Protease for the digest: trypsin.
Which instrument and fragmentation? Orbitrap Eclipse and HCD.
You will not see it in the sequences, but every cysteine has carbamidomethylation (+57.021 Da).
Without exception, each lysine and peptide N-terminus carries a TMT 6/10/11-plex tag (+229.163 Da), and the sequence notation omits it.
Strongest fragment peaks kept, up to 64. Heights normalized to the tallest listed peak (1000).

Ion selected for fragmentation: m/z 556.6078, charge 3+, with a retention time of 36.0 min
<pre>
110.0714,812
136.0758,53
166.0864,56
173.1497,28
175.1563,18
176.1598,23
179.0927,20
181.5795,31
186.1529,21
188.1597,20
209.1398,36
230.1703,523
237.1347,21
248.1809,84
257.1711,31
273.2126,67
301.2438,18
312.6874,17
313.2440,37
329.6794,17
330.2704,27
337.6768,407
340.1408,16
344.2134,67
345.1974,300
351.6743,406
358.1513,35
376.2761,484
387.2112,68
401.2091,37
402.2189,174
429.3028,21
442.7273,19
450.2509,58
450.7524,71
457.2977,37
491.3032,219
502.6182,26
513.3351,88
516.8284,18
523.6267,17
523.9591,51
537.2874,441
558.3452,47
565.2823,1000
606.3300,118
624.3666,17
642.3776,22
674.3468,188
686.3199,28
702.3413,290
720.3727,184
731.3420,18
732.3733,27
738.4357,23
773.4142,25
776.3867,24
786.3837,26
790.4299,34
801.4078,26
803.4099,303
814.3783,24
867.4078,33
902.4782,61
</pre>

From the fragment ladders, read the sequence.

Precursor (3+) at m/z 556.6078: neutral mass 1666.802 Da.

The y ions, taken from the C-terminus, build up from water plus a proton (19.018):
y1 376.2761: +357.2583 = K(+229.16)
y2 491.3032: +115.0271 = D
y3 606.3300: +115.0268 = D
y4 720.3727: +114.0427 = N
y5 867.4078: +147.0351 = M(+15.99)
Difference between MH+ and the last y ion: 800.40 = a gap (residues unknown)

Here is the b series, read from the N-terminus and starting from a proton (1.007):
b1 345.1974: +344.1901 = possibly D, after taking off the terminal +229.16
b2 402.2189: +57.0215 = G
b3 565.2823: +163.0634 = Y
b4 702.3413: +137.0590 = H
b5 801.4078: +99.0665 = V

These singly charged ions give only part of the sequence: [344.1901]GYHVM[Oxidation]NDDK.

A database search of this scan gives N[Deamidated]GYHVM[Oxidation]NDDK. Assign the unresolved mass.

344.1901 Da is [TMT6plex]-N[Deamidated], whose residues add up to 344.190.
Its calculated mass is 1666.803 Da, and the precursor gives 1666.802.

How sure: 98%
Assigned peaks: 110.0714: immonium H, 136.0758: immonium Y, 209.1398: int(HV-CO), 230.1703: intact tag, 237.1347: int(HV), 345.1974: b1, 351.6743: b4²⁺, 358.1513: int(GYH), 376.2761: y1, 401.2091: b5²⁺, 402.2189: b2, 491.3032: y2, 537.2874: a3, 565.2823: b3, 606.3300: y3, 674.3468: a4, 702.3413: b4, 720.3727: y4, 773.4142: a5, 801.4078: b5, 803.4099: y5-CH4SO, 867.4078: y5, 902.4782: y6-CH4SO